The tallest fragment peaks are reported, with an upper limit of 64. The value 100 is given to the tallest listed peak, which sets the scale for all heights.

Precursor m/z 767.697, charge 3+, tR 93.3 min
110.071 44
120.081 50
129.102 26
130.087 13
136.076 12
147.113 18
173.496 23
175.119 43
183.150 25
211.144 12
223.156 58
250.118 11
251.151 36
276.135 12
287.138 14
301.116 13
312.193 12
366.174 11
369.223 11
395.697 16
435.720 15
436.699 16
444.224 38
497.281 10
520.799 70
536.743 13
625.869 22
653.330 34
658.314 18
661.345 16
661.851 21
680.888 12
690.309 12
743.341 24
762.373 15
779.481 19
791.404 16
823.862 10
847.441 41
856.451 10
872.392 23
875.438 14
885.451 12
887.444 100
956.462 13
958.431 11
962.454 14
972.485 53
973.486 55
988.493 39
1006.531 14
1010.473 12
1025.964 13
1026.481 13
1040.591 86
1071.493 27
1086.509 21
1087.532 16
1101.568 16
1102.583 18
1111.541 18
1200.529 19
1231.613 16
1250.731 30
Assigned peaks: 110.07 [imm(H)], 120.08 [imm(F)], 136.08 [imm(Y)], 175.12 [y1], 223.16 [a2], 251.15 [b2], 312.19 [internal LTP], 366.17 [b3], 395.70 [y6(2+)], 435.72 [y7-NH3(2+)], 436.70 [b7(2+)], 444.22 [y7(2+)], 653.33 [y5], 743.34 [b6], 872.39 [b7], 887.44 [y7], 988.49 [y8], 1025.96 [y17(2+)], 1071.49 [b9], 1101.57 [y9], 1200.53 [b10]
Ranking:
#1 HIDFTEEQAELTPHSYLDR | confident, 99%
Mods: none
Formula: C101H149N27O35
Monoisotopic mass: 2300.0709 Da
Intensity explained: 42%
Backbone bonds with an ion: 11 of 18
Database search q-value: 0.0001
Source protein: Isoform RMO1ab of Ras-associated and pleckstrin homology domains-containing protein 1 (RAPH1, Q70E73-6)
Protein positions: 259-277
Species: Homo sapiens
Precursor neutral mass: 2300.069 Da

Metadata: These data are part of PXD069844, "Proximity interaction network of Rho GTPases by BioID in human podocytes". The analysed material came from Homo sapiens. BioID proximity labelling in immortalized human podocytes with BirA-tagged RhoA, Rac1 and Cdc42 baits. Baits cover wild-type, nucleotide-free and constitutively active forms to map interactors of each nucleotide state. Protease for the digest: trypsin. The spectra were recorded on Orbitrap Fusion.